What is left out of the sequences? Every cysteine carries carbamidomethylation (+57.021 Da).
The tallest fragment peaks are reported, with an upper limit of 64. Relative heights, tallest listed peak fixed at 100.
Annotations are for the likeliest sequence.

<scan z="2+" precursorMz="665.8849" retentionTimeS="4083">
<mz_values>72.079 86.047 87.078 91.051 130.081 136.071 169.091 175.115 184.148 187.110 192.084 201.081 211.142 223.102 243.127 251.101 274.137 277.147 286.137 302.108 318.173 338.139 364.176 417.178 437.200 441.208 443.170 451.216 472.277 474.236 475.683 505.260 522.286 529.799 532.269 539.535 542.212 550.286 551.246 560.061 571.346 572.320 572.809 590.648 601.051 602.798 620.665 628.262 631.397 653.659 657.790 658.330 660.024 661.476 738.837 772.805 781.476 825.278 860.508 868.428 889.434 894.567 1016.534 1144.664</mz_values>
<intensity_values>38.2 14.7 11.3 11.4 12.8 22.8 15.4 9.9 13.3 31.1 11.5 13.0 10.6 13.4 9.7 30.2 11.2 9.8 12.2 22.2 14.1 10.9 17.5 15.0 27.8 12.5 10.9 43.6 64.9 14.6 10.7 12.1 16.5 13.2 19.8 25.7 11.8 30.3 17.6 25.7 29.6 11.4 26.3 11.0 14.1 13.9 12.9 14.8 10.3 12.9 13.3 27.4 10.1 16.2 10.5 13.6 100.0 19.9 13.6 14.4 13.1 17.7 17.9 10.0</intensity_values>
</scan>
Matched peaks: 472.277 -> y4 | 571.346 -> y5 +V | 781.476 -> y7 +PL | 894.567 -> y8 +L | 1144.664 -> y10 +SY | 187.110 -> b2 +VS | 274.137 -> b3 +S | 437.200 -> b4 +Y | 550.286 -> b5 +L | 451.216 -> int. SSYL | 72.079 -> imm. V
Peptide call: VSSYLPLVPVEK (99%)
Modified residues: none
Precursor error: +0.6 ppm
Cleavages seen: 6 of 11
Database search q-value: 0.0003
Precursor neutral mass: 1329.755 Da
Residues the ladder does not order: V1-S2, P6-L7, P9-K12

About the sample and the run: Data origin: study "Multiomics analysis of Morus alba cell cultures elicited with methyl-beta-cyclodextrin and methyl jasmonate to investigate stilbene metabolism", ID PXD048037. The sample was prepared from Morus alba. Experimental condition: material: suspension culture cells; extract: total protein, phenol extraction, tryptic digest; time: 24 h. The proteins had been digested by trypsin. For these measurements the instrument was 6550 iFunnel Q-TOF LC/MS and fragmentation was done by CID.